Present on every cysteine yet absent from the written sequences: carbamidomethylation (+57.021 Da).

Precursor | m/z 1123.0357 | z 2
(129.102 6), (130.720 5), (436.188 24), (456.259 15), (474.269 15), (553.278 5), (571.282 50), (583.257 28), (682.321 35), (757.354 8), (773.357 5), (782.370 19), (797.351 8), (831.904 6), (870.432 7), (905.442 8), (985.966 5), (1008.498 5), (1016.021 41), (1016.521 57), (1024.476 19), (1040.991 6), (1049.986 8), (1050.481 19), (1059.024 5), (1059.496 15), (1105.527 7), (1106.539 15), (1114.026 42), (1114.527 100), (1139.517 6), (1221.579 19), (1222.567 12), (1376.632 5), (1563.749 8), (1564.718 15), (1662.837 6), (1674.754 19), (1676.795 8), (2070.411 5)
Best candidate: ELGRN(+0.98)GEIHVDNIDVFCEK (confidence 0.99)
Modified residues: deamidation on N5
Cleavages seen: 11 of 18
Source protein: Probable imidazolonepropionase (AMDHD1, Q96NU7)
Species: Homo sapiens
Precursor neutral mass: 2244.057 Da
Residues the ladder does not order: E1-R4, G6-E7, H9-V10, N12-I13, C17-E18
Ions assigned: precursor-NH3 2+ 1114.53, b5 571.28, precursor-H2O 2+ 1114.03, y5 682.32, y4 583.26, y3 436.19, y8 1024.48, y14 1674.75, b11 1221.58, b18 2+ isotope 1050.48, b14 2+ 782.37, b10 1106.54, b4 456.26, b14 1563.75, y6 797.35, b7 757.35, b18 2+ 1049.99, b16 2+ 905.44, b8 870.43, b18-H2O 2+ 1040.99, y9 1139.52, b15 1662.84, y1-H2O 129.10, b15 2+ 831.90, b14-H2O 2+ 773.36, b5-H2O 553.28

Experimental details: Derived from Homo sapiens. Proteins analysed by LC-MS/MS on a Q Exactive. The sample: method: Q Exactive, LC-MS/MS. Peptides were generated by digestion with trypsin. Peptides were fragmented with HCD.